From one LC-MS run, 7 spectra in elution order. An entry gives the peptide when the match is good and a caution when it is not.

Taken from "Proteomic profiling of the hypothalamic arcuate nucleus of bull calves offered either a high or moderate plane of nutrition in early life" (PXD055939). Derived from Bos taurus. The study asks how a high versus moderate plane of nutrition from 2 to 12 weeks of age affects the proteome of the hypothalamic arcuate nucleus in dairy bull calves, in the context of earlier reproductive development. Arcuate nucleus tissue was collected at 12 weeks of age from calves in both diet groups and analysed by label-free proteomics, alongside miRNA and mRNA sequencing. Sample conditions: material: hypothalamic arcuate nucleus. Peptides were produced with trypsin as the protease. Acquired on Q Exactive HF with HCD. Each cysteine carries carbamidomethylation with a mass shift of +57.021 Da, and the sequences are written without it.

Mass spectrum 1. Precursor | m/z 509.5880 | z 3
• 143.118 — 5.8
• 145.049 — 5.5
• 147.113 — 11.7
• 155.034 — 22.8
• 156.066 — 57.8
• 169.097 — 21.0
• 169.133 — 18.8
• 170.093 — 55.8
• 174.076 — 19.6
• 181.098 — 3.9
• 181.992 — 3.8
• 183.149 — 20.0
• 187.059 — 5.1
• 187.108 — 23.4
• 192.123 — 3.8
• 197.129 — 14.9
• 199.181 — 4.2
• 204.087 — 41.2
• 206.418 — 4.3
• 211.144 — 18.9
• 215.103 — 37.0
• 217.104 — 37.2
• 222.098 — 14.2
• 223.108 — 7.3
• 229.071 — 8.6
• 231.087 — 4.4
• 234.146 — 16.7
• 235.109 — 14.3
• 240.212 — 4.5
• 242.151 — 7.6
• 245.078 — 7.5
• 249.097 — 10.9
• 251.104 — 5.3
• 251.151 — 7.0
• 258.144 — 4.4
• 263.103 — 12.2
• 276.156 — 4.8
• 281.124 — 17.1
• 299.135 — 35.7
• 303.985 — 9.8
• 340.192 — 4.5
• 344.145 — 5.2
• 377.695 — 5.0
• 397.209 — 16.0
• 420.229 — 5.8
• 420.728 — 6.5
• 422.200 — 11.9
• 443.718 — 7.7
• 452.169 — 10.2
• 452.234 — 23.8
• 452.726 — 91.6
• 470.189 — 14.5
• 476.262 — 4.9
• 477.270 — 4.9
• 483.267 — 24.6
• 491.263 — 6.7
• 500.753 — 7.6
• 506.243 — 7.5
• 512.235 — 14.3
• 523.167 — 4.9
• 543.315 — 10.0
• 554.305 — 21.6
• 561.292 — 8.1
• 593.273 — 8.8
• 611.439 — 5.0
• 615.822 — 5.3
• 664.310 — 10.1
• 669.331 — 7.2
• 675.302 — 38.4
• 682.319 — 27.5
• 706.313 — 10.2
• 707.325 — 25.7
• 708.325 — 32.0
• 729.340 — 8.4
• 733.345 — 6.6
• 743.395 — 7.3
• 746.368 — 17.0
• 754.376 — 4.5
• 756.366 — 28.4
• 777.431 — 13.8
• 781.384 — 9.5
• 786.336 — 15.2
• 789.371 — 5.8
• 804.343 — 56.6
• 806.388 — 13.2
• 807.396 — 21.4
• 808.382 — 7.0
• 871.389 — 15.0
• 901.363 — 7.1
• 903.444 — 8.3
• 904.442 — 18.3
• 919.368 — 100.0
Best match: LHEGSSAVANGVEEK [fair, 80%]
What each peak is: 682.319 is b7, 746.368 is y7, 147.113 is y1, 664.310 is b7-H2O, 781.384 is b8, 593.273 is b6-H2O, 729.340 is y7-NH3, 561.292 is y5, 251.151 is b2, 276.156 is y2, 258.144 is y2-H2O
Another precursor seems to contribute: FDSDAPNPR/2 at m/z 509.73, with 263.103 is b2, 483.267 is y4, 554.305 is y5, 669.331 is y6, 756.366 is y7, 871.389 is y8

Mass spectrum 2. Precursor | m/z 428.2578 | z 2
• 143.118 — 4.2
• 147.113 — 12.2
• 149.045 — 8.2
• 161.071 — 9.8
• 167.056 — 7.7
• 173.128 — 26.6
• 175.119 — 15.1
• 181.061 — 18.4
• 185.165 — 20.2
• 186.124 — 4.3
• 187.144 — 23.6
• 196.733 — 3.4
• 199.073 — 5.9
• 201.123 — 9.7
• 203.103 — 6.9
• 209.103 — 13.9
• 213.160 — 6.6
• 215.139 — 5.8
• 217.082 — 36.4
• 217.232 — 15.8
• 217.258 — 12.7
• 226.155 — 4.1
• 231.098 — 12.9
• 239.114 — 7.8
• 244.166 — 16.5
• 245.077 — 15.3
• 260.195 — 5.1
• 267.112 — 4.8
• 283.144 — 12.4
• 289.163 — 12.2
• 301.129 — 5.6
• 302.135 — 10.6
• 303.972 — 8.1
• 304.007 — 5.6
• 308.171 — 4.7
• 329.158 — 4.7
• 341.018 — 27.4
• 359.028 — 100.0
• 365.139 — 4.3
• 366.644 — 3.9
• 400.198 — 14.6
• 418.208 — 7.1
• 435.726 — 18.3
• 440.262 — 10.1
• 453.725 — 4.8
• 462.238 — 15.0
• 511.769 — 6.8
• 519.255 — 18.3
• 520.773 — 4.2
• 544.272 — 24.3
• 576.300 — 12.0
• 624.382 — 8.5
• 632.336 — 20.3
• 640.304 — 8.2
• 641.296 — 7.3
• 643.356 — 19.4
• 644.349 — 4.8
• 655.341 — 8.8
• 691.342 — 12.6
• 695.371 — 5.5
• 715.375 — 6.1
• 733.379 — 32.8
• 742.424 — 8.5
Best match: IVVYHPK [tentative, 50%]
What each peak is: 185.165 is a2, 643.356 is y5, 244.166 is y2, 147.113 is y1, 742.424 is y6, 213.160 is b2, 226.155 is y2-H2O
Another precursor seems to contribute: DEVAHTLTENR/3 at m/z 428.88, with 175.119 is y1, 245.077 is b2, 289.163 is y2, 418.208 is y3, 519.255 is y4, 632.336 is y5, 733.379 is y6

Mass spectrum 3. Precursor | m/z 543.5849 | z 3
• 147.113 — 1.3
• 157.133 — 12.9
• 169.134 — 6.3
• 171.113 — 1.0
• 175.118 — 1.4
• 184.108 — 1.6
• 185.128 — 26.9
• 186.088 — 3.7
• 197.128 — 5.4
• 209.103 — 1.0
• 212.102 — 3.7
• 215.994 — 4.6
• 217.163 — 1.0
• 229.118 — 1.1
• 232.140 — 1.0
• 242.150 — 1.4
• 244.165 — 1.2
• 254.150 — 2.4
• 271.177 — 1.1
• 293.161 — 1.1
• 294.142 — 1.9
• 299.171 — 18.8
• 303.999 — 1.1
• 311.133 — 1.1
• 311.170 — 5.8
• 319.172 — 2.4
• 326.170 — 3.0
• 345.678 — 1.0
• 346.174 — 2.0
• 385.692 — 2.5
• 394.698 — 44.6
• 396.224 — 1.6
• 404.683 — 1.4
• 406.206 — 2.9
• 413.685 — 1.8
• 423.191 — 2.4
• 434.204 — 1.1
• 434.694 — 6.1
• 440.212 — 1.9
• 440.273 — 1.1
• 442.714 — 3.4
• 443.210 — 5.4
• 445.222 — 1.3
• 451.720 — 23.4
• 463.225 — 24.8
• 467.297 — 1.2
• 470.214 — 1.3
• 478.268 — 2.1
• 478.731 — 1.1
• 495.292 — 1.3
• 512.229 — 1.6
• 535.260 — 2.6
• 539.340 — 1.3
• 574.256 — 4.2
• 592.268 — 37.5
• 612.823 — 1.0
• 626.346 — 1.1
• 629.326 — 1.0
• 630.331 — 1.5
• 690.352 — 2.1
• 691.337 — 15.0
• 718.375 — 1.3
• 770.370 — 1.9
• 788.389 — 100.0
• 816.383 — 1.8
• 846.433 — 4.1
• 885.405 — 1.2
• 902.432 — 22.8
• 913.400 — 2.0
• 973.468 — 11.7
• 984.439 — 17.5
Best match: none found

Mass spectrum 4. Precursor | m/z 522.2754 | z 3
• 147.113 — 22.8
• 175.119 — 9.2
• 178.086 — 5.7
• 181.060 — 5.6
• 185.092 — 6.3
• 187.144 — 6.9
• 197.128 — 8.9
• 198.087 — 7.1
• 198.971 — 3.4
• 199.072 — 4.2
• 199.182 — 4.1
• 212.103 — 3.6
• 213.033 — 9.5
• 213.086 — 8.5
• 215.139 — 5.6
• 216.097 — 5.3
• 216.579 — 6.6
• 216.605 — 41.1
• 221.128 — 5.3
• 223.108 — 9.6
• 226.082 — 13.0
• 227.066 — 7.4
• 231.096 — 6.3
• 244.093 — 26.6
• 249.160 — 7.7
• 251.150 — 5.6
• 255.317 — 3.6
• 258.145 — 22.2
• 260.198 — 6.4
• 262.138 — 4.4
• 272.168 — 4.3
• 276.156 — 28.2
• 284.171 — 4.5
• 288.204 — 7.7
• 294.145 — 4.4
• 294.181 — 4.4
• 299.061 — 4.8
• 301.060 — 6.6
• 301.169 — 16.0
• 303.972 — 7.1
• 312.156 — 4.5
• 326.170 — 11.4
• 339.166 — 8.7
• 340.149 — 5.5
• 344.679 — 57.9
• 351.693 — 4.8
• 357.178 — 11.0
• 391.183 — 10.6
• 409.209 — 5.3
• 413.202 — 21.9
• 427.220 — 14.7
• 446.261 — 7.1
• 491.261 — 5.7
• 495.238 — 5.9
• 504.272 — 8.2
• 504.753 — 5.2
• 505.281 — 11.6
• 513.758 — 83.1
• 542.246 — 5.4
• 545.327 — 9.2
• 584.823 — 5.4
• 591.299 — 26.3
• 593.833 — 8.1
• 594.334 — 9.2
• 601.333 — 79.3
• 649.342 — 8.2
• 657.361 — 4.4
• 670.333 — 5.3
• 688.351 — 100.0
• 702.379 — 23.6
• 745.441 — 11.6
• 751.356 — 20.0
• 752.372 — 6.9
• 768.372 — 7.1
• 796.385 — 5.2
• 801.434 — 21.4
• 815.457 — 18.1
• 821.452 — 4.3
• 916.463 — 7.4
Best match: none found

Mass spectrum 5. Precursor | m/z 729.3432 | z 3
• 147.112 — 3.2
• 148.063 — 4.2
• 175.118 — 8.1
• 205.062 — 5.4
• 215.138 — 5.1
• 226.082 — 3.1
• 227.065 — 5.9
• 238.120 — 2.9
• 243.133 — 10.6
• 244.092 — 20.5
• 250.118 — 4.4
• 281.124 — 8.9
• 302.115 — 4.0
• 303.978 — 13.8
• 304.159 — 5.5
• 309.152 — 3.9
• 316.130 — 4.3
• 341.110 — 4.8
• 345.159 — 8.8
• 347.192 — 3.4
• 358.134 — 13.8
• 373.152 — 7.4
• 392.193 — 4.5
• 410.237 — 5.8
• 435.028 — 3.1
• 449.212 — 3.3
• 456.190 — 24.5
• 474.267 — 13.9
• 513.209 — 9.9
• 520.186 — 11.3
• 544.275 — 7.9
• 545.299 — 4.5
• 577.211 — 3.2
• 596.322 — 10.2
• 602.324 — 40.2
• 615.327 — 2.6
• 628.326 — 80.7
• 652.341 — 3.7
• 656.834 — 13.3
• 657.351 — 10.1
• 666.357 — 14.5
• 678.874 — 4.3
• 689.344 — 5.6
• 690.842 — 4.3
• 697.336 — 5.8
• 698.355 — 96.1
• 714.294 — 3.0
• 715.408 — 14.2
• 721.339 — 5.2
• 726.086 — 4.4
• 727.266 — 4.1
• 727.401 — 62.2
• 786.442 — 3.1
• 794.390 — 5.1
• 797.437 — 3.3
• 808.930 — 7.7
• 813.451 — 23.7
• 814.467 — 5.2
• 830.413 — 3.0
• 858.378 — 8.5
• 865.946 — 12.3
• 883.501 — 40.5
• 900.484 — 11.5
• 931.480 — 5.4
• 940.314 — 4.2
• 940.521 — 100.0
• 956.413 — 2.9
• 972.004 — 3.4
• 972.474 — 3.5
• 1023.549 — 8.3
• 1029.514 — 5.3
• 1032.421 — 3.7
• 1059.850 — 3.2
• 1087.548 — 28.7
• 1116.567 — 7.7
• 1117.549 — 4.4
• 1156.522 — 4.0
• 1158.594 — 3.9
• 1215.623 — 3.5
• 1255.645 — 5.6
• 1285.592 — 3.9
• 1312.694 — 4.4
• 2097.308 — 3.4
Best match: none found

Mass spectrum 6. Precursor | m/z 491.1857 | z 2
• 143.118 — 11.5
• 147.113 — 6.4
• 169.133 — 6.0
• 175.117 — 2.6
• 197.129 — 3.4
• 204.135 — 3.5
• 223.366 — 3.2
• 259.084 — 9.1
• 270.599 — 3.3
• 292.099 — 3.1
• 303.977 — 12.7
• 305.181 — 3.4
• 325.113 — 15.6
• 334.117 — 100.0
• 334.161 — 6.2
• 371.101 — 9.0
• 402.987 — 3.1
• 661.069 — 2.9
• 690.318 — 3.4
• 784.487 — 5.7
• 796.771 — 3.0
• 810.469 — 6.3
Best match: none found

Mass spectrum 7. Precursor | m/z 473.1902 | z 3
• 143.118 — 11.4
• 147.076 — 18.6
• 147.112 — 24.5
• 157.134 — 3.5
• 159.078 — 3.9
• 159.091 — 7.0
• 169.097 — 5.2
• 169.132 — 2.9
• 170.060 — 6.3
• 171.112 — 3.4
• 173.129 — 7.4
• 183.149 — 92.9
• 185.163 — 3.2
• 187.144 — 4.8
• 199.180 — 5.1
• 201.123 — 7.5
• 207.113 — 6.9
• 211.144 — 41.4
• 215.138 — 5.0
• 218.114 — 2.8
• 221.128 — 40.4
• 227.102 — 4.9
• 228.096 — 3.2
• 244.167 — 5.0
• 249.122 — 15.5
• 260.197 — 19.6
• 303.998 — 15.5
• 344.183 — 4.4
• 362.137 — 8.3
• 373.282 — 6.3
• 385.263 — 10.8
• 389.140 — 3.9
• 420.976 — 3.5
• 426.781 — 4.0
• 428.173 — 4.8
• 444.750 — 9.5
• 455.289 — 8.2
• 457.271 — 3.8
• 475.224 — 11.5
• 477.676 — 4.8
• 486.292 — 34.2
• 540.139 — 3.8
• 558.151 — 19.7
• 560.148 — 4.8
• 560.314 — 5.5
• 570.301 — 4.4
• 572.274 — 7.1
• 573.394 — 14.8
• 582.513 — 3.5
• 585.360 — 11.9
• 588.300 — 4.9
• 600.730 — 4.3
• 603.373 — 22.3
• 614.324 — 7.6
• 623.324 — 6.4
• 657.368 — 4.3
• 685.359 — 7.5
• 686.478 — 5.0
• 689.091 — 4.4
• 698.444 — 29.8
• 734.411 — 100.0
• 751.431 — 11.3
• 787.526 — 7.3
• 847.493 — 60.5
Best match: no reliable match